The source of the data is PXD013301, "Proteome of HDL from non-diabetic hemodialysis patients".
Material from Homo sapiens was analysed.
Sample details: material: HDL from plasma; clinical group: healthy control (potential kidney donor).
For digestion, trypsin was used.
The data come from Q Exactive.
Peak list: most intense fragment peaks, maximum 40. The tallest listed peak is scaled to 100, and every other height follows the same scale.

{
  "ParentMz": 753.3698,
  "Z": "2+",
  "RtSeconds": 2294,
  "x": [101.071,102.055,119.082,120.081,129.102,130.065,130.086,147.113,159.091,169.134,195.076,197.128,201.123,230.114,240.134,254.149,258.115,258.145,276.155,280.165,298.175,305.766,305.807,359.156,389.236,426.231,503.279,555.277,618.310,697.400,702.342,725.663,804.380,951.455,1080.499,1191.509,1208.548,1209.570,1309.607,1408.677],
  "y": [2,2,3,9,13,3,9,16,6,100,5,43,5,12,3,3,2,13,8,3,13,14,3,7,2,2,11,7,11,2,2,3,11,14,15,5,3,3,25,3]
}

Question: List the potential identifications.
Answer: PVTQEFWDNLEK
Confidence in the match: 0.99

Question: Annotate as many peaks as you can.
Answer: 101.071 is imm Q, 102.055 is imm E, 120.081 is imm F, 129.102 is y1-H2O+, 130.086 is y1-NH3+, 147.113 is y1+, 159.091 is imm W, 169.134 is a2+, 197.128 is b2+, 201.123 is int VT, 230.114 is int TQ, 258.145 is y2-H2O+, 276.155 is y2+, 280.165 is b3-H2O+, 298.175 is b3+, 359.156 is int TQE, 389.236 is y3+, 426.231 is b4+, 503.279 is y4+, 555.277 is b5+, 618.310 is y5+, 702.342 is b6+, 804.380 is y6+, 951.455 is y7+, 1080.499 is y8+, 1191.509 is y9-NH3+, 1208.548 is y9+, 1309.607 is y10+, 1408.677 is y11+

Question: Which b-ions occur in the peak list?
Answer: b2, b3, b4, b5 and b6.

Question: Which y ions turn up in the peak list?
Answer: y1, y2, y3, y4, y5, y6, y7, y8, y9, y10 and y11.

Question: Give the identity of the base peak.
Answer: The peak at m/z 169.134 belongs to a2+, i.e. the first 2 residues (PV), charge 1+, minus CO.

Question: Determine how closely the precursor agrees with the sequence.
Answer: The deviation from the calculated m/z of 753.3672 is +3.5 ppm.